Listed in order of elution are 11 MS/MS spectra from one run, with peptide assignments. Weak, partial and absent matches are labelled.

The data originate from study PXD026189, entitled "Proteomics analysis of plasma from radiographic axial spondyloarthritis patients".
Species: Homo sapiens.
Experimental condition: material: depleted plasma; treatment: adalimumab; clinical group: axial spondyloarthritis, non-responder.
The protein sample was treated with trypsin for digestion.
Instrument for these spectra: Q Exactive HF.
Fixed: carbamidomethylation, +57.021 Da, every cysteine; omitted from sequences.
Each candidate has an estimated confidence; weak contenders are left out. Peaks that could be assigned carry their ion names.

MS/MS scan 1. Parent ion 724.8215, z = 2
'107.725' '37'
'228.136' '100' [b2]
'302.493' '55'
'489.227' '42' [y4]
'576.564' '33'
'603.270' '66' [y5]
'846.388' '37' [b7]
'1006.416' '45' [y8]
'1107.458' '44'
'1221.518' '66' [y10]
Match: VQNTCKDNPCGR
Confidence: very likely, 90%
Other possibilities: none in contention
Modifications: only the fixed ones | Precursor mass error: -0.8 ppm | Protein: Factor VII-activating protease (HABP2, Q14520)

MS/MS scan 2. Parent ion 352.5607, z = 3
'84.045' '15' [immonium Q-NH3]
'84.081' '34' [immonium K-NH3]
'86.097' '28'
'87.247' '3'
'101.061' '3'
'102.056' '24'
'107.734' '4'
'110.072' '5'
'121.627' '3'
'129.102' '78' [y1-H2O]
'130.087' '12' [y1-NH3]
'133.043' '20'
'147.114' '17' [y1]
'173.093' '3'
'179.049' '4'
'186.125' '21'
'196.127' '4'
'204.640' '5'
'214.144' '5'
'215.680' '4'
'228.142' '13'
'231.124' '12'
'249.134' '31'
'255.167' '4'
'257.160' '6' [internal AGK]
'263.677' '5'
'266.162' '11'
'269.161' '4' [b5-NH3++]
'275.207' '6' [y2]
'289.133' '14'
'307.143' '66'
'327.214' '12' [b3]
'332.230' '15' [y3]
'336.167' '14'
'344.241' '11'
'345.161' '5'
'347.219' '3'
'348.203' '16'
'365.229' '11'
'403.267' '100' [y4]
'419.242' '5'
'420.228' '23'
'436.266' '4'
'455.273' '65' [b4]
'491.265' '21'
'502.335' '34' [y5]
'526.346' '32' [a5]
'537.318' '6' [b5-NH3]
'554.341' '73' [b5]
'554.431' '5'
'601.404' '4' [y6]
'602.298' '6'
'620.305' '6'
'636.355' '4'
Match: ARVQVVAGKK
Confidence: near certain, 99%
Other possibilities: none in contention
Modifications: none | Precursor mass error: -0.8 ppm | Protein: Kininogen-1 (KNG1, P01042)

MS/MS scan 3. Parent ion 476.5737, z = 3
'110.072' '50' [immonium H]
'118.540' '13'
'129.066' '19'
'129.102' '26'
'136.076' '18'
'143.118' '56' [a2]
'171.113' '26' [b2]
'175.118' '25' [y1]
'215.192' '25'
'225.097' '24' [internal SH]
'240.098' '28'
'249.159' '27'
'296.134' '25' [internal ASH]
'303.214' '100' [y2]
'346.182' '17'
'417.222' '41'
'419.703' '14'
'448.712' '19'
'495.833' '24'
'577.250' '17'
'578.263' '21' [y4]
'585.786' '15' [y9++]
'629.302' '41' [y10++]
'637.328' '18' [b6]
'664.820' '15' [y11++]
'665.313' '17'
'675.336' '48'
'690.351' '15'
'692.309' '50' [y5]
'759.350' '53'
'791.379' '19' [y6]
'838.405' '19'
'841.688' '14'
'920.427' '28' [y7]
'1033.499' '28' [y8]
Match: VASHLEVNCDKR
Confidence: near certain, 99%
Other possibilities: none in contention
Modifications: only the fixed ones | Precursor mass error: +0.4 ppm | Protein: Platelet glycoprotein Ib alpha chain (GP1BA, P07359)

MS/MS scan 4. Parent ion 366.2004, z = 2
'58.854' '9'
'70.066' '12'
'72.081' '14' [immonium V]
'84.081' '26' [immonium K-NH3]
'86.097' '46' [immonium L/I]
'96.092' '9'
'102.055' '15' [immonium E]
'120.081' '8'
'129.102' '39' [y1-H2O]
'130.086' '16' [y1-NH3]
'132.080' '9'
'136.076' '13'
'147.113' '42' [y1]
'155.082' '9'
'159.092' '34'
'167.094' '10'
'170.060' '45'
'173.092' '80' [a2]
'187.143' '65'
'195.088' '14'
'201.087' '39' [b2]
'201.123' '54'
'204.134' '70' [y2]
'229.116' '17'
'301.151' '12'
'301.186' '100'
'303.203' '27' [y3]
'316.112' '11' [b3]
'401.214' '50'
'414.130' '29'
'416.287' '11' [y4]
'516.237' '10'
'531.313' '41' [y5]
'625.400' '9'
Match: AEDLVGK
Confidence: near certain, 99%
Other possibilities: none in contention
Modifications: none | Precursor mass error: +0.2 ppm

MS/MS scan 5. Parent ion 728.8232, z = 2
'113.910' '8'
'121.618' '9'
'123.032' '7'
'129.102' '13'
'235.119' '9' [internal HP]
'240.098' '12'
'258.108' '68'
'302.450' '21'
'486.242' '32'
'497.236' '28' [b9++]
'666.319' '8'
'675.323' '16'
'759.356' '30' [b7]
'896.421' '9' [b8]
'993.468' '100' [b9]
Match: KPMAAMEHPCEGV
Confidence: very likely, 90%
Other possibilities: none in contention
Modifications: only the fixed ones | Precursor mass error: +0.7 ppm | Protein: Centrosomal protein of 68 kDa (CEP68, Q76N32)

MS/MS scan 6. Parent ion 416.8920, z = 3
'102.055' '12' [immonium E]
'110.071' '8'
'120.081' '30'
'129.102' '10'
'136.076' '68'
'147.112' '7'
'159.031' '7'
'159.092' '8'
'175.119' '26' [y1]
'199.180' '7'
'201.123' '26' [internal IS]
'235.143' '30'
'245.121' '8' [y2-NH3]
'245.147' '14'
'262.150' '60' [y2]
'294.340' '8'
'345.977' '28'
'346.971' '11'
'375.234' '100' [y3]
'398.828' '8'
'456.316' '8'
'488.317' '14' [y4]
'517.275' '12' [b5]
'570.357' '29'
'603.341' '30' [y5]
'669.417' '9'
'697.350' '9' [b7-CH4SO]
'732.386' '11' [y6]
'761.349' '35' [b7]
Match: KAM(+15.99)AVEDIISR
Confidence: near certain, 99%
Other possibilities: none in contention
Modifications: oxidation on M3 | Precursor mass error: -0.2 ppm | Protein: Complement component C8 alpha chain (C8A, P07357)

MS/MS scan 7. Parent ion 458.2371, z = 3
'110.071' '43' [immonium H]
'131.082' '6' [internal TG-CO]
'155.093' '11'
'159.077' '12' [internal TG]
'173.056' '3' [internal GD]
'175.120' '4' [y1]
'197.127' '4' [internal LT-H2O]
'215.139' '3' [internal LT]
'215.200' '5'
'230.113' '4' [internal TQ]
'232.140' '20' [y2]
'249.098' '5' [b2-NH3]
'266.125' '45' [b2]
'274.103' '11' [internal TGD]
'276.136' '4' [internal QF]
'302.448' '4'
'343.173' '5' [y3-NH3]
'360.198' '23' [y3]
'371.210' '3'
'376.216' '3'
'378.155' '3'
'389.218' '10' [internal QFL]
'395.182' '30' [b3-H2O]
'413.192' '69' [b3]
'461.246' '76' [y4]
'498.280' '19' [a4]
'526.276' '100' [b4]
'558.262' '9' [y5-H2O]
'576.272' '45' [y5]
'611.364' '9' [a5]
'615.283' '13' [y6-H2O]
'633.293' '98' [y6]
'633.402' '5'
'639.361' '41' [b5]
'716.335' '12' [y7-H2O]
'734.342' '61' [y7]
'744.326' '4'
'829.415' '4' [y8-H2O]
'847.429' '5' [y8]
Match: HQFLLTGDTQGR
Confidence: near certain, 99%
Other possibilities: none in contention
Modifications: none | Precursor mass error: -0.0 ppm | Protein: Alpha-1B-glycoprotein (A1BG, P04217)

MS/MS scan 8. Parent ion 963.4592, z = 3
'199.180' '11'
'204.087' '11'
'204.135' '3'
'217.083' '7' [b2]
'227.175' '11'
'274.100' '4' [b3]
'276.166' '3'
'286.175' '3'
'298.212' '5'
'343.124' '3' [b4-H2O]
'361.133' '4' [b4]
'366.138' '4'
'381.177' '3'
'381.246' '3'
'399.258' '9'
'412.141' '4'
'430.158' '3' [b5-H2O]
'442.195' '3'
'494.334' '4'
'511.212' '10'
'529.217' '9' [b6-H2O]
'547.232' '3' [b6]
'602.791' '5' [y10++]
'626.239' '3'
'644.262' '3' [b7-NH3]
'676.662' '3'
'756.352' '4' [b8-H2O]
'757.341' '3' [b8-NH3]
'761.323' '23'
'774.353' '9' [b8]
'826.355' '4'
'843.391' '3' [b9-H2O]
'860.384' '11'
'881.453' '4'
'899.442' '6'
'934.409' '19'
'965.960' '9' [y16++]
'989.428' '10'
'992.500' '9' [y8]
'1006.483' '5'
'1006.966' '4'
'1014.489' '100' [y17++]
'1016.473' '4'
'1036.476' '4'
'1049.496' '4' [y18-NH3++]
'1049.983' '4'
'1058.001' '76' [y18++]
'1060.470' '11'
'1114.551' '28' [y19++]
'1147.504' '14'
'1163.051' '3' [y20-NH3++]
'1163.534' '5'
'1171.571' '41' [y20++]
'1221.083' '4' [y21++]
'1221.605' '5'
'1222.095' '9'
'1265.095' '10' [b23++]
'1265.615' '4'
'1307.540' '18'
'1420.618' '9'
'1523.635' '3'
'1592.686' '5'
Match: SEGSSVNLSPPLEQCVPDRGQQYQGR
Confidence: very likely, 90%
Other possibilities: none in contention
Modifications: only the fixed ones | Precursor mass error: +1.3 ppm | Protein: Prothrombin (F2, P00734)

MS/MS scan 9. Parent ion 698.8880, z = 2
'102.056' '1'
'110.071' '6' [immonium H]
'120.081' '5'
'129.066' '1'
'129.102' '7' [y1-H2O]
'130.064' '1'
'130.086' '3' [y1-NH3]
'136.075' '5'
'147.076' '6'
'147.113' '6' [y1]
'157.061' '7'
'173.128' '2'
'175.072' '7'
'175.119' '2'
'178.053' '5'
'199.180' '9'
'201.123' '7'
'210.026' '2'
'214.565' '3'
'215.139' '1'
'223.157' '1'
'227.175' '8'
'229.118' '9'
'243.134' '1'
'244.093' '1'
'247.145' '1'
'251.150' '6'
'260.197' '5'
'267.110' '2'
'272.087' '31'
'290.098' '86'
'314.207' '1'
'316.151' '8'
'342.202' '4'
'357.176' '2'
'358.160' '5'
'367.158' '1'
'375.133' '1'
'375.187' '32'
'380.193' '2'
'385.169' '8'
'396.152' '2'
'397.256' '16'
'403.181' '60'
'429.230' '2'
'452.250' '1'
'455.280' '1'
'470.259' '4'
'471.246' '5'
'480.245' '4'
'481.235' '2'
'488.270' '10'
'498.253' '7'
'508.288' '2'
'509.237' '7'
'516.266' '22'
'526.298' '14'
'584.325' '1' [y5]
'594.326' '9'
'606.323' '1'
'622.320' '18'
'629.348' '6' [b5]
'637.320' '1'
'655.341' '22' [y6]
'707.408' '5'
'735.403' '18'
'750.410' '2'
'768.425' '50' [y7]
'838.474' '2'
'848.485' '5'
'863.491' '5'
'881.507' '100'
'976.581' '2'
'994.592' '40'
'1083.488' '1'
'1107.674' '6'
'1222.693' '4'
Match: TKVNWLAHNVSK
Confidence: likely, 80%
Other possibilities: none in contention

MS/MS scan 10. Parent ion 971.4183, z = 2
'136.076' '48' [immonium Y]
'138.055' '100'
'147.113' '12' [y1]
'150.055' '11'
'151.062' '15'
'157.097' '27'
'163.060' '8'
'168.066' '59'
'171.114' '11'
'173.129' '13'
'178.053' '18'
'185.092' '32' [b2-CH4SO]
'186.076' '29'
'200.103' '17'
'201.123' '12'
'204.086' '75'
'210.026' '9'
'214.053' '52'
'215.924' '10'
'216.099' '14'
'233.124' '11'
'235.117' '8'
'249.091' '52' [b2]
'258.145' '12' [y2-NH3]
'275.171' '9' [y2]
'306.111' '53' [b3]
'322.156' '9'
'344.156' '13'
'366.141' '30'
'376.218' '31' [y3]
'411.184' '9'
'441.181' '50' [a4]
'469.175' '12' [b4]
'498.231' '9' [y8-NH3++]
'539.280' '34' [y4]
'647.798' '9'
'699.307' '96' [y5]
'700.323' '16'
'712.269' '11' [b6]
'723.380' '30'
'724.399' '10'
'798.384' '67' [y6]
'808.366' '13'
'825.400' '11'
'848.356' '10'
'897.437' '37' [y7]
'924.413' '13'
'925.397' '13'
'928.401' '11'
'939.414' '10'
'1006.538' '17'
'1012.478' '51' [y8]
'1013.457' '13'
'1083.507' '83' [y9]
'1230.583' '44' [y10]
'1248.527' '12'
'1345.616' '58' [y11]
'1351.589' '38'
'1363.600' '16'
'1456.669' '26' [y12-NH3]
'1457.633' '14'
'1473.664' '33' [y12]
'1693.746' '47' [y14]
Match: TM(+15.99)GYQDFADVVCYTQK
Confidence: near certain, 99%
Other possibilities: none in contention
Modifications: oxidation on M2 | Precursor mass error: -3.3 ppm | Protein: Complement factor I (CFI, P05156)

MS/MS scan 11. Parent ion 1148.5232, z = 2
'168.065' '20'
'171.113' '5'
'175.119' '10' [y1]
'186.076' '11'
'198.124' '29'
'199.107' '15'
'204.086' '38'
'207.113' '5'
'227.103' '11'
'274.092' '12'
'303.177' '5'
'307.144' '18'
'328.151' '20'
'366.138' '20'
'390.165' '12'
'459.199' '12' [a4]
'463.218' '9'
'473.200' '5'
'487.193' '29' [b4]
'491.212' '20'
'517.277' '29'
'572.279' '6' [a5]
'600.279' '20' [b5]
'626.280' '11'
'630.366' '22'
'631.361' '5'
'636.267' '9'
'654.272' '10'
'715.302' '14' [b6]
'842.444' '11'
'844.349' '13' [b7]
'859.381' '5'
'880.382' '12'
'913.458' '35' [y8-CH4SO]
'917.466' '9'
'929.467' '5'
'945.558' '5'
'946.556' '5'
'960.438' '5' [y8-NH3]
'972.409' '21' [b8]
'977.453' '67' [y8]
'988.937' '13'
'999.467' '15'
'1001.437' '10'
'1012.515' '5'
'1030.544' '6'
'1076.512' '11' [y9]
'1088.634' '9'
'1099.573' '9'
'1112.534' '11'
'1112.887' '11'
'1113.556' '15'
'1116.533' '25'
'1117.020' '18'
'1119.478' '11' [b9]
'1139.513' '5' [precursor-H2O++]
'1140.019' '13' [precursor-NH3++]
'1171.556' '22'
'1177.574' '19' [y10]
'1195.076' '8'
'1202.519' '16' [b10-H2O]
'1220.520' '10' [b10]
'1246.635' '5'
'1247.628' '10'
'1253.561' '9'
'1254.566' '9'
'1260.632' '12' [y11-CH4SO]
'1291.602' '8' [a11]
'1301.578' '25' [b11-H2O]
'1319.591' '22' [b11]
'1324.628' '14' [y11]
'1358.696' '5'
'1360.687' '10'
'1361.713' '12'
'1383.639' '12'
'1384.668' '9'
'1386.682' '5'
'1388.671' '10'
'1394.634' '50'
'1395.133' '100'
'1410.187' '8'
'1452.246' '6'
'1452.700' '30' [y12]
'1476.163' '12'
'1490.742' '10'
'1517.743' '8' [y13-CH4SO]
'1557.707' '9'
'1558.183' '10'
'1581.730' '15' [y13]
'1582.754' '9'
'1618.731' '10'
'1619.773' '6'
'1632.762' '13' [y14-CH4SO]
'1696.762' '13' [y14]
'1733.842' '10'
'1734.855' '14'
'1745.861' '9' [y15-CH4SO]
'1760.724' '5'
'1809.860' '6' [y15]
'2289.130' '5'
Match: DSFHLDEQFTVPVEM(+15.99)MQAR
Confidence: toss-up, 50%
Other possibilities: DSFHLDEQFTVPVEMM(+15.99)QAR, toss-up, 50%
The doubt is over which residue is modified.
Protein: Alpha-2-antiplasmin (SERPINF2, P08697)